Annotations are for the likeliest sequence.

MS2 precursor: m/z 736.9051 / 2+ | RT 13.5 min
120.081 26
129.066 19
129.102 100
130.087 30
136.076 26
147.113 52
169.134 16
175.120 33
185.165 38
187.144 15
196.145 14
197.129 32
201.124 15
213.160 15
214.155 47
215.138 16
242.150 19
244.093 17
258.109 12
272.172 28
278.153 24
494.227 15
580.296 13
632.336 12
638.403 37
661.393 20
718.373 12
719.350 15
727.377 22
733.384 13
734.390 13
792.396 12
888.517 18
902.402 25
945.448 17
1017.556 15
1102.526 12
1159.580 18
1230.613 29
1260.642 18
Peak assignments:
129.102  y1-H2O
130.087  y1-NH3
147.113  y1
185.165  a2
213.160  b2
242.150  int AAV
661.393  y7
888.517  y9
1017.556  y10
1260.642  y12
Matches:
1. VLDQENLSSAAVVK, probability 0.90
Modifications: none
Formula: C63H109N17O23
Intensity explained: 35%
Bonds covered: 5 of 13
Precursor neutral mass: 1471.796 Da

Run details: The digest was prepared with trypsin. Which fragmentation method? HCD.